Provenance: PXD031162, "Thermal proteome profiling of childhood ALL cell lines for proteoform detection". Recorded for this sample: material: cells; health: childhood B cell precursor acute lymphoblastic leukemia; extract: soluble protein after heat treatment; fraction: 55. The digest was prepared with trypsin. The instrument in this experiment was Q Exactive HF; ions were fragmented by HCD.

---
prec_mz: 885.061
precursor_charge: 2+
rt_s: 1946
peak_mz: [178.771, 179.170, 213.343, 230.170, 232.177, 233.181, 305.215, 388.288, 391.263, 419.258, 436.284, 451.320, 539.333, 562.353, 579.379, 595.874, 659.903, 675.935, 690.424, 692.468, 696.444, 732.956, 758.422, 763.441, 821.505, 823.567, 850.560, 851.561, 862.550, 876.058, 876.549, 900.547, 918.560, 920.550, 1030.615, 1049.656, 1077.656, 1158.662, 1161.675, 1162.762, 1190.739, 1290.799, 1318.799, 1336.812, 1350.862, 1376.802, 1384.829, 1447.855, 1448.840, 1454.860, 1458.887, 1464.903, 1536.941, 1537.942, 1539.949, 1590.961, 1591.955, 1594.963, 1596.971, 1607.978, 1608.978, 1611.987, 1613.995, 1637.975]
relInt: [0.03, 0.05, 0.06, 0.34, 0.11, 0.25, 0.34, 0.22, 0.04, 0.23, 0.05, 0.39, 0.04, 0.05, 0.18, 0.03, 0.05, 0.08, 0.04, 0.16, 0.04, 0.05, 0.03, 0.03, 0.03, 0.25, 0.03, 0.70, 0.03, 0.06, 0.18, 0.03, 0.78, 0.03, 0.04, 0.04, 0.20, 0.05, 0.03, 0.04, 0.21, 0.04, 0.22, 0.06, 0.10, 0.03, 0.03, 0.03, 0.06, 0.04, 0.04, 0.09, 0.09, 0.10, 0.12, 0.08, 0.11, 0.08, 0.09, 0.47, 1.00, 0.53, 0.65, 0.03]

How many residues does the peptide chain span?
It has 7 residues.

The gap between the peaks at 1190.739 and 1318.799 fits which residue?
Measured gap 128.060 versus residue mass 128.059: a match to glutamine (Q).

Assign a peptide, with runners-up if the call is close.
1) (tmtpro)-NK(tmtpro)PELQK(tmtpro), 99%

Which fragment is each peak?
m/z 918.560: y5
m/z 851.561: b2
m/z 451.320: y1
m/z 305.215: cleaved tag
m/z 823.567: a2
m/z 419.258: b1
m/z 1318.799: b6
m/z 1190.739: b5
m/z 1077.656: b4
m/z 876.549: parent-NH3++
m/z 579.379: y2
m/z 692.468: y3
m/z 1350.862: y6
m/z 675.935: y6++
m/z 876.058: parent-H2O++
m/z 562.353: y2-NH3
m/z 659.903: b6++
m/z 391.263: a1
m/z 1049.656: a4
m/z 1290.799: a6
m/z 539.333: b4++
m/z 900.547: y5-H2O
m/z 821.505: y4
m/z 595.874: b5++

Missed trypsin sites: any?
No missed sites.

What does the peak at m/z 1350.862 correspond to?
The identity of the m/z 1350.862 peak is y6: the last 6 residues (KPELQK), charge 1+.

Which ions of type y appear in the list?
y1, y2, y3, y4, y5 and y6.